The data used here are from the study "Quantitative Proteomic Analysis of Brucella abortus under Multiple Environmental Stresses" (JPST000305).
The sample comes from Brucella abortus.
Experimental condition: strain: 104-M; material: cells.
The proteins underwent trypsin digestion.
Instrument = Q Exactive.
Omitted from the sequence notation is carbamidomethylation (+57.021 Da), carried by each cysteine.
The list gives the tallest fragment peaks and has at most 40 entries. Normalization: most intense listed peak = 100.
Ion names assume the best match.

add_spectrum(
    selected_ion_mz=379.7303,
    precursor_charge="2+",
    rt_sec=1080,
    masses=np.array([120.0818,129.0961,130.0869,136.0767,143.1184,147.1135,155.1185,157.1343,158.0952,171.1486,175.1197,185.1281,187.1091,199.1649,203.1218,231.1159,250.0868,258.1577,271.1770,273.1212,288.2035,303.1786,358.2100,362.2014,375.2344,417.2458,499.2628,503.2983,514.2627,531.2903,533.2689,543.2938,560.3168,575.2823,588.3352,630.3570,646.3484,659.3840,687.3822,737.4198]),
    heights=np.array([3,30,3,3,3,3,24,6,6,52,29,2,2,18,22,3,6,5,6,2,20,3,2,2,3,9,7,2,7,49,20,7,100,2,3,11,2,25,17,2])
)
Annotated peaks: y1 +R 175.1197; y2 +L 288.2035; y3 +S 375.2344; y4 +Q 503.2983; y5 +G 560.3168; y6 +V 659.3840; y1-NH3 158.0952; y2-NH3 271.1770; y3-NH3 358.2100; y5-NH3 543.2938; a2 171.1486; internal GQS 273.1212
Possible sequences:
- VVGQSLR: 99%
Precursor mass error: +1.9 ppm | Intensity explained: 49% | Source protein: Transcriptional regulator, Cro/CI family (BruAb1_0743, Q57E17) | Location: 21-27 | Taxon: Brucella abortus | Neutral mass: 757.446 Da | Order not fixed by the main ion series: none